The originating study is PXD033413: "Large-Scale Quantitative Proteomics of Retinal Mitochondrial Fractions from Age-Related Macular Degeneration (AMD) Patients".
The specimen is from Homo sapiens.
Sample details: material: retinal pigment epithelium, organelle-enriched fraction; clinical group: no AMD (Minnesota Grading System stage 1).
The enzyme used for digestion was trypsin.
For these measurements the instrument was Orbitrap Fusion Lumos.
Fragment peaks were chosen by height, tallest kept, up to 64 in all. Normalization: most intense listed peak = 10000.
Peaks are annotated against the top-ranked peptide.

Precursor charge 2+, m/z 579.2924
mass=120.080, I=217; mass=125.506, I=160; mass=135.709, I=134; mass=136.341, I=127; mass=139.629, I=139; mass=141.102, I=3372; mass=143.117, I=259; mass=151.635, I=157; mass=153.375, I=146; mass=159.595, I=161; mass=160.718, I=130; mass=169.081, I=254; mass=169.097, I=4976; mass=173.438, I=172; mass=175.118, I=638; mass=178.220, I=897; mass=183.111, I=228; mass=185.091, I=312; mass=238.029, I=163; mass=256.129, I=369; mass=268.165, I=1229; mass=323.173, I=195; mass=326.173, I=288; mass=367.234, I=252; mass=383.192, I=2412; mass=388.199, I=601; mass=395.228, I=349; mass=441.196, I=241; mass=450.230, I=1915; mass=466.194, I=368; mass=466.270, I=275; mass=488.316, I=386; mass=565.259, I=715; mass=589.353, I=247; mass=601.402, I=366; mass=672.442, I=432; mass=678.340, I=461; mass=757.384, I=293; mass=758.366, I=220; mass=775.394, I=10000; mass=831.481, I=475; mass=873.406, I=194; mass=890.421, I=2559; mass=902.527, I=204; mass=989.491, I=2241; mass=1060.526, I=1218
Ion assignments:
141.102	a2
169.097	b2
175.118	y1
268.165	b3
326.173	internal-DPL
383.192	b4
388.199	y7^2+
441.196	internal-DPLD
450.230	y4
565.259	y5
678.340	y6
757.384	y7-H2O
758.366	y7-NH3
775.394	y7
890.421	y8
989.491	y9
1060.526	y10
Best hit: PAVDPLDSTSR (prob. 99%)
PTMs: none
Mass error: -1.9 ppm
Share of listed intensity explained: 81%
Backbone bonds with an ion: 8 of 10
Protein match: ATP synthase F(1) complex subunit beta, mitochondrial (ATP5F1B, P06576)
Location: 396-406
Taxon: Homo sapiens
Observed mass: 1156.570 Da
Residues whose order the peaks leave open: S8-S10